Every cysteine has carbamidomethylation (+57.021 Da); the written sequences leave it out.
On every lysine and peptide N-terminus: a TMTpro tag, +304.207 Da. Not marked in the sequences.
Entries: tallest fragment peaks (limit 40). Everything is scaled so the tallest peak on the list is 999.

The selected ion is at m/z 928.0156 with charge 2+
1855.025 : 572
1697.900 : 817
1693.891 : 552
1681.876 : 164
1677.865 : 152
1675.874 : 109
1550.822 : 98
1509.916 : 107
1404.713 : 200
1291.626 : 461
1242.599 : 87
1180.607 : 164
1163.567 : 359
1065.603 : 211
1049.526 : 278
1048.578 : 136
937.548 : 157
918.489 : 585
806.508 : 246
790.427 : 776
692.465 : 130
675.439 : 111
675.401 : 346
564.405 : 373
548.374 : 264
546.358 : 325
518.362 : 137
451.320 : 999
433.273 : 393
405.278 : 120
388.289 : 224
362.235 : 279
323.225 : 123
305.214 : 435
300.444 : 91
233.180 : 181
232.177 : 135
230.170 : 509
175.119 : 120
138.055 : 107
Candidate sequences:
1) GALEDQMNQLK [confident, 99%]
Molecular formula: C67[13C]14H137N17[15N]4O25S
Matched intensity: 66%
Cleavages seen: 10 of 10
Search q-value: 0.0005
Taxon: Homo sapiens
Termini: one end was not made by the enzyme
Order not fixed by the main ion series: none
Fragment matches:
305.214,cleaved tag
362.235,b1
405.278,a2
433.273,b2
451.320,y1
518.362,a3
546.358,b3
564.405,y2
675.401,b4
675.439,y3-17
692.465,y3
790.427,b5
806.508,y4
918.489,b6
937.548,y5
1048.578,y6-17
1049.526,b7
1065.603,y6
1163.567,b8
1291.626,b9
1404.713,b10
1855.025,precursor

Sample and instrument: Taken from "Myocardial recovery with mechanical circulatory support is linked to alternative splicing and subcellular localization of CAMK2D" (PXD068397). Organism(s): Homo sapiens. The proteins had been digested by trypsin. What were the spectra measured on? Q Exactive HF-X. Fragments with a clear isotope pattern were recalculated as singly charged ions.